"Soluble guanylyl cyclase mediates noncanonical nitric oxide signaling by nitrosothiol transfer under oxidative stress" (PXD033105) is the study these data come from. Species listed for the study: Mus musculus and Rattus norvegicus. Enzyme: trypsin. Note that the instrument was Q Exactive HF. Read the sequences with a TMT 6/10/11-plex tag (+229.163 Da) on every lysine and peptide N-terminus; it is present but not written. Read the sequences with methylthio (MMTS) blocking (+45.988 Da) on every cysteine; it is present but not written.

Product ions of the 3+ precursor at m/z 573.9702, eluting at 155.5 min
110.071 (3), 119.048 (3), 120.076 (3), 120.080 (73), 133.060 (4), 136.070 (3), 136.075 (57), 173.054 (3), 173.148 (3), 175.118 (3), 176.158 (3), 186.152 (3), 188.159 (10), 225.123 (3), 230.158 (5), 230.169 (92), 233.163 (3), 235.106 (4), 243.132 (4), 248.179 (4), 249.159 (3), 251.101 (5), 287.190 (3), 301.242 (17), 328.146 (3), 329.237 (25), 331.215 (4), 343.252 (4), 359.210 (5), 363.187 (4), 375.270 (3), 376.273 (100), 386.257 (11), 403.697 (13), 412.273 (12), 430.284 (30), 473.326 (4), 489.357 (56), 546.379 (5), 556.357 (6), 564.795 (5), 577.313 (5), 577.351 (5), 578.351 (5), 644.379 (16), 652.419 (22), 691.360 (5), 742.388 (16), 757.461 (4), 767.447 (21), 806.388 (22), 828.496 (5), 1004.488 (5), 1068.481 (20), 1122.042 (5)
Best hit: VTM[Oxidation]NDFDYLK [confident]
Modified residues: oxidation on M3; Error: -3.9 ppm; Matched intensity: 76%; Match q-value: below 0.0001; Stretches of unproven order: none
What each peak is: [(376.273, "y1"), (489.357, "y2"), (652.419, "y3"), (767.447, "y4"), (329.237, "b1"), (430.284, "b2"), (577.313, "b3"), (691.360, "b4"), (806.388, "b5"), (1068.481, "b7"), (412.273, "b2-H2O"), (742.388, "b5-CH4SO"), (1004.488, "b7-CH4SO"), (301.242, "a1"), (120.080, "imm(F)"), (136.075, "imm(Y)"), (230.169, "whole tag")]